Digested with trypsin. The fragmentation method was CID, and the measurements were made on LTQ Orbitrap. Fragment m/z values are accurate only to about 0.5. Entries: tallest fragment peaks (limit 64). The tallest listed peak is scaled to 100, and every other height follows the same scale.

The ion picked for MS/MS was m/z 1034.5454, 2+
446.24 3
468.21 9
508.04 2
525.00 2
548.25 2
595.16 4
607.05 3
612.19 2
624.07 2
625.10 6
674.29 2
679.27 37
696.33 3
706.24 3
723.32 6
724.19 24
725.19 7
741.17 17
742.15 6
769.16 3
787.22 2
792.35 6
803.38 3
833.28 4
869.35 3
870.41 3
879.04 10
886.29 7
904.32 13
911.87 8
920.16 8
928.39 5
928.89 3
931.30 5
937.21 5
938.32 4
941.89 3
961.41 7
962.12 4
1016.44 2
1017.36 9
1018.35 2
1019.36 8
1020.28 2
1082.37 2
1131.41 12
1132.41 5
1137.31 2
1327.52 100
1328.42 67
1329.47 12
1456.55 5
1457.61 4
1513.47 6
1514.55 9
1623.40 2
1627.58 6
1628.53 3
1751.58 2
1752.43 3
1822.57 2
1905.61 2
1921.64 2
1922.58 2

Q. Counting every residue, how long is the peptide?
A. Residues: 19.

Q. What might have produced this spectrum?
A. LVVENGEPVVTQEEVEAVK
Match confidence: 99%
Other contenders: -

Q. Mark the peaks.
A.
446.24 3 [?]
468.21 9 [?]
508.04 2 [?]
525.00 2 [?]
548.25 2 [?]
595.16 4 [b6-NH3]
607.05 3 [?]
612.19 2 [b6]
624.07 2 [?]
625.10 6 [?]
674.29 2 [y6]
679.27 37 [?]
696.33 3 [?]
706.24 3 [?]
723.32 6 [b7-H2O]
724.19 24 [b7-NH3]
725.19 7 [b7-NH3 13C]
741.17 17 [b7]
742.15 6 [b7 13C]
769.16 3 [?]
787.22 2 [?]
792.35 6 [?]
803.38 3 [y7]
833.28 4 [?]
869.35 3 [?]
870.41 3 [?]
879.04 10 [y16++]
886.29 7 [?]
904.32 13 [?]
911.87 8 [?]
920.16 8 [?]
928.39 5 [y17++]
928.89 3 [?]
931.30 5 [y8]
937.21 5 [b9]
938.32 4 [b9 13C]
941.89 3 [?]
961.41 7 [?]
962.12 4 [?]
1016.44 2 [?]
1017.36 9 [?]
1018.35 2 [?]
1019.36 8 [b10-NH3]
1020.28 2 [b10-NH3 13C]
1082.37 2 [?]
1131.41 12 [y10]
1132.41 5 [y10 13C]
1137.31 2 [b11]
1327.52 100 [y12]
1328.42 67 [y12 13C]
1329.47 12 [?]
1456.55 5 [y13]
1457.61 4 [y13 13C]
1513.47 6 [y14]
1514.55 9 [?]
1623.40 2 [?]
1627.58 6 [y15]
1628.53 3 [y15 13C]
1751.58 2 [b16]
1752.43 3 [?]
1822.57 2 [?]
1905.61 2 [?]
1921.64 2 [?]
1922.58 2 [?]